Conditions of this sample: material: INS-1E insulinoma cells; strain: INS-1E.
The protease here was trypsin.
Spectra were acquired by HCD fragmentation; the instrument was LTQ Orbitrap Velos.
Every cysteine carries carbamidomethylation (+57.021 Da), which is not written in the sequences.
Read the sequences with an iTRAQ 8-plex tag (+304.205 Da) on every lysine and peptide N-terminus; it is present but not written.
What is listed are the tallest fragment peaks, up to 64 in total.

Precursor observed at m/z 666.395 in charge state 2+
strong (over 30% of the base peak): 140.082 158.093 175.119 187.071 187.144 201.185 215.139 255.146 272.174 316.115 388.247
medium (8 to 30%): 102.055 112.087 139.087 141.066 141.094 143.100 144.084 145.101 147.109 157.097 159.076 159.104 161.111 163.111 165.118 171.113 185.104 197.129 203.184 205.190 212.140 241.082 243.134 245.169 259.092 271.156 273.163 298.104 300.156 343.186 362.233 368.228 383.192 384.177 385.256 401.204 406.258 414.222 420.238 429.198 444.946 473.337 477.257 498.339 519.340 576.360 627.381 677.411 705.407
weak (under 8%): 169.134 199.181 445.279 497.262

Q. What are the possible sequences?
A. TIGEELLPR [secure]

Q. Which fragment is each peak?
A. 255.146 [y2-NH3+]; 316.115 [int. GEE]; 175.119 [y1+]; 272.174 [y2+]; 158.093 [y1-NH3+]; 102.055 [imm. E]; 406.258 [b1+]; 498.339 [y4+]; 112.087 [imm. R-NH3]; 429.198 [int. IGEE]; 300.156 [int. IGE]; 705.407 [b4+]; 298.104 [int. GEE-H2O]; 576.360 [b3+]; 368.228 [y3-NH3+]; 385.256 [y3+]; 627.381 [y5+]; 519.340 [b2+]; 677.411 [a4+]